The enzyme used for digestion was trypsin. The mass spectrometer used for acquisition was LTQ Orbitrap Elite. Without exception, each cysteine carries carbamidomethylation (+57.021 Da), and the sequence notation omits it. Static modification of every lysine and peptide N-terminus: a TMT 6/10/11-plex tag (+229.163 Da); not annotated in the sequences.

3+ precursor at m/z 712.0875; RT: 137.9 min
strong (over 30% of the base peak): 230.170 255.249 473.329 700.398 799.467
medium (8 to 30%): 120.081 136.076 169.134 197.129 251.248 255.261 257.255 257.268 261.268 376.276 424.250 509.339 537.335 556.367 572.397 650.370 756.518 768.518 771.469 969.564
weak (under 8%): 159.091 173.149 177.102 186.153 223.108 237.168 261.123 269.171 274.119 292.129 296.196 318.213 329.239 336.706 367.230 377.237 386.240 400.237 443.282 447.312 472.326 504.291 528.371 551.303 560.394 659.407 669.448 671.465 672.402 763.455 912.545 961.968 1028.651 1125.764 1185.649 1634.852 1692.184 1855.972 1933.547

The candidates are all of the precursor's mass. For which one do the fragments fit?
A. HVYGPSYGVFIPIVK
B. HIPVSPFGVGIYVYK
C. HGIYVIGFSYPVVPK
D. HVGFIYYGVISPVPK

Best fit: C
The b and y ions that match come to 3 for A, 4 for B, 15 for C and 6 for D.

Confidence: very high
Fragment assignments: 120.08 [Imm-F], 136.08 [Imm-Y], 169.13 [int(PV-CO)], 197.13 [int(PV)], 230.17 [whole tag], 237.17 [y2++], 261.12 [int(YP)], 269.17 [b3++], 274.12 [int(GFS-H2O)], 292.13 [int(GFS)], 296.20 [int(PVV)], 367.23 [b1], 376.28 [y1], 400.24 [b5++], 424.25 [b2], 473.33 [y2], 509.34 [a3], 537.34 [b3], 572.40 [y3], 671.47 [y4], 672.40 [a4], 700.40 [b4], 768.52 [y5], 771.47 [a5], 799.47 [b5], 912.55 [b6], 969.56 [b7]
Probable second peptide in the scan: FSSVIWPK (2+), giving 551.30 [b3], 650.37 [b4], 659.41 [y3], 763.46 [b5]